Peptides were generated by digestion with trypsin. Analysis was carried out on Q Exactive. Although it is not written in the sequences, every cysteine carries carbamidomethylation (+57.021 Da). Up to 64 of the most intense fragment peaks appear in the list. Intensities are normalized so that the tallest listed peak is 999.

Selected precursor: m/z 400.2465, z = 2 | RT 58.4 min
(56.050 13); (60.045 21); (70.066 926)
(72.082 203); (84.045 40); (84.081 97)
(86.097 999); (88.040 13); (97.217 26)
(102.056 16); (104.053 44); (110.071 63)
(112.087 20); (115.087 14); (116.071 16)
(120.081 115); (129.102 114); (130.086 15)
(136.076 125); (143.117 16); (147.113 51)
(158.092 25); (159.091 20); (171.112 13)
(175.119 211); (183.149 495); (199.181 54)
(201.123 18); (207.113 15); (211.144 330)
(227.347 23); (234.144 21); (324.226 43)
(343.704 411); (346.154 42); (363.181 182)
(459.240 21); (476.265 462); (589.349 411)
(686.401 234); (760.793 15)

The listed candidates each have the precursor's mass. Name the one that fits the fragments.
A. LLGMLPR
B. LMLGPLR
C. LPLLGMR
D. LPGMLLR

C
The matched b and y ions number 3 for A, 3 for B, 8 for C and 5 for D.

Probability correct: 0.99
Annotated peaks:
Imm-L/I: 86.10
Imm-P: 70.07
a2: 183.15
y4: 476.27
y6 2+: 343.70
y5: 589.35
b2: 211.14
y6: 686.40
y1: 175.12
y3: 363.18
Imm-M: 104.05
b3: 324.23
y3-NH3: 346.15
y1-NH3: 158.09
y4-NH3: 459.24
Imm-R-NH3: 112.09
internal-LG-CO: 143.12
internal-LG: 171.11